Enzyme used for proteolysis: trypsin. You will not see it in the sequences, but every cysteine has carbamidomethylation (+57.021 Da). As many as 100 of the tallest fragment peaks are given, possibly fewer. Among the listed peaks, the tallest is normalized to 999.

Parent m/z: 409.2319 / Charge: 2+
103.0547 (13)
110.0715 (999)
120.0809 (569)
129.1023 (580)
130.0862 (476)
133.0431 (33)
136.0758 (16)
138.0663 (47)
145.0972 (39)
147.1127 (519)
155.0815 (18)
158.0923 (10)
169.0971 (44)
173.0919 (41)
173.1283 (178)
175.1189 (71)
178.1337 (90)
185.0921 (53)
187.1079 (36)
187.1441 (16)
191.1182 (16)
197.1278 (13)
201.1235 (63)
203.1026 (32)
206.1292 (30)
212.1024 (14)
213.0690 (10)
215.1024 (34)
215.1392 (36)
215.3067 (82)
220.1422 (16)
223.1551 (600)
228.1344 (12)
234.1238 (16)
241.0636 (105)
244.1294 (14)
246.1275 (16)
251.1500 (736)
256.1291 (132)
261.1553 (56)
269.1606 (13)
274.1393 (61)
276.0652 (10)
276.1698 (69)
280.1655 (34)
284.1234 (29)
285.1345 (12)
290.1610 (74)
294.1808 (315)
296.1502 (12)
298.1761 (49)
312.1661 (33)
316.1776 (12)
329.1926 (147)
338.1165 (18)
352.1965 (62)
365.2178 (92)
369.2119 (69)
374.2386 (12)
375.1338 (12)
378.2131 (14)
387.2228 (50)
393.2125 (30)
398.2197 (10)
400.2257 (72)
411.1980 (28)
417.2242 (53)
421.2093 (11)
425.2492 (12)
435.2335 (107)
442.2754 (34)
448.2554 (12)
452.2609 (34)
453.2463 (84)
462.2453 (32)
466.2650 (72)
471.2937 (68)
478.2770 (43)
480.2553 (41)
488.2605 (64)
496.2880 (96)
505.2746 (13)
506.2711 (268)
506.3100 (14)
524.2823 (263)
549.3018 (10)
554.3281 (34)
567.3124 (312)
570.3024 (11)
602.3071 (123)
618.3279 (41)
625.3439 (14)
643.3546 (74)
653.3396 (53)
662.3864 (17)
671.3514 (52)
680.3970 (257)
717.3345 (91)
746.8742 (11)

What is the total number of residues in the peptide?
It has 7 residues.

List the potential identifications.
#1 HLTTAFK | very high

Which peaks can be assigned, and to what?
147.1127 y1+; 294.1808 y2+; 365.2178 y3+; 466.2650 y4+; 567.3124 y5+; 680.3970 y6+; 251.1500 b2+; 352.1965 b3+; 453.2463 b4+; 524.2823 b5+; 671.3514 b6+; 129.1023 y1-H2O+; 130.0862 y1-NH3+; 276.1698 y2-H2O+; 448.2554 y4-H2O+; 549.3018 y5-H2O+; 662.3864 y6-H2O+; 435.2335 b4-H2O+; 506.2711 b5-H2O+; 653.3396 b6-H2O+; 223.1551 a2+; 425.2492 a4+; 496.2880 a5+; 643.3546 a6+; 400.2257 parent-H2O++; 145.0972 int. TA-CO; 155.0815 int. TA-H2O; 173.0919 int. TA; 185.0921 int. TT-H2O; 187.1441 int. LT-CO; 197.1278 int. LT-H2O; 203.1026 int. TT; 215.1392 int. LT; 256.1291 int. TTA-H2O; 274.1393 int. TTA; 387.2228 int. LTTA; 421.2093 int. TTAF; 110.0715 imm(H); 120.0809 imm(F)